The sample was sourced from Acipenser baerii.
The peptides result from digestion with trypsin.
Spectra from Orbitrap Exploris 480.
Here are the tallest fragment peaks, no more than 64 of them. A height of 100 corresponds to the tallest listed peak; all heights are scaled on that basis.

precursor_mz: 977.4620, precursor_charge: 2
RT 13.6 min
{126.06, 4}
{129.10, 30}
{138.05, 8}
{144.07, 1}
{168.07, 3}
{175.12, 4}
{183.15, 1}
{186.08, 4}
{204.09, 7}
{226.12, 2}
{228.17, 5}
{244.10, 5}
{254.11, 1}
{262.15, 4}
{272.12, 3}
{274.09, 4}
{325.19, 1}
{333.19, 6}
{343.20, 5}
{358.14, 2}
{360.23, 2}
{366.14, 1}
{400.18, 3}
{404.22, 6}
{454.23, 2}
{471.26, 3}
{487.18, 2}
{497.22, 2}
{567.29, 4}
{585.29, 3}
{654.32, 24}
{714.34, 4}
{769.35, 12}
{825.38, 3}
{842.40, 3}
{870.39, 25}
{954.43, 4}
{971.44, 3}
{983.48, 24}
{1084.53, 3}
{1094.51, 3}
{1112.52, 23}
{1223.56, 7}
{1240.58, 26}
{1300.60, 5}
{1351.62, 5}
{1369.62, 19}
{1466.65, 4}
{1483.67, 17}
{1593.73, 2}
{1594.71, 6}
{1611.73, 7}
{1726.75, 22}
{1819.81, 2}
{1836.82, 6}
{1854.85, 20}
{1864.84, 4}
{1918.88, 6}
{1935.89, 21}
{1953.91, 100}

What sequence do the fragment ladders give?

Precursor: m/z 977.4620; charge: 2+; neutral mass: 1952.909 Da.

Here is the y series, read from the C-terminus and starting from water plus a proton (19.018):
y1 175.12: +156.10 = R
y2 262.15: +87.03 = S
y3 333.19: +71.04 = A
y4 404.22: +71.03 = A
y5 567.29: +163.07 = Y
y6 654.32: +87.03 = S
y7 769.35: +115.03 = D
y8 870.39: +101.04 = T
y9 983.48: +113.09 = L/I
y10 1112.52: +129.04 = E
y11 1240.58: +128.06 = Q
y12 1369.62: +129.04 = E
y13 1483.67: +114.05 = N
y14 1611.73: +128.06 = Q
y15 1726.75: +115.02 = D
y16 1854.85: +128.10 = K
From: last y ion; to: whole peptide (MH+); difference: 99.07 = V

Stepping through the b ions from the N-terminus, beginning from a proton (1.007):
b2 228.17: +227.16 = possibly K + V (order not shown)
b3 343.20: +115.03 = D
b4 471.26: +128.06 = Q
b5 585.29: +114.03 = N
b6 714.34: +129.05 = E
b7 842.40: +128.06 = Q
b8 971.44: +129.04 = E
b9 1084.53: +113.09 = L/I
b11 1300.60: +216.07 = possibly D + T, or E + S (order not shown)

Peptide matched to the spectrum: VKDQNEQELTDSYAASR, computed mass 1952.908 Da. Caveat: nothing in these steps tells L from I.

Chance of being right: 99%
Interpreted peaks: y1 at 175.12 | y2 at 262.15 | y3 at 333.19 | y4 at 404.22 | y5 at 567.29 | y6 at 654.32 | y7 at 769.35 | y8 at 870.39 | y9 at 983.48 | y10 at 1112.52 | y11 at 1240.58 | y12 at 1369.62 | y13 at 1483.67 | y14 at 1611.73 | y15 at 1726.75 | y16 at 1854.85 | b2 at 228.17 | b3 at 343.20 | b4 at 471.26 | b5 at 585.29 | b6 at 714.34 | b7 at 842.40 | b8 at 971.44 | b9 at 1084.53 | b11 at 1300.60 | y10-H2O at 1094.51 | y11-NH3 at 1223.56 | y12-H2O at 1351.62 | y13-NH3 at 1466.65 | y14-H2O at 1593.73 | y14-NH3 at 1594.71 | y16-H2O at 1836.82 | b3-H2O at 325.19 | b4-NH3 at 454.23 | b7-NH3 at 825.38 | prec at 1953.91 | int(DQN) at 358.14 | int(DQNE) at 487.18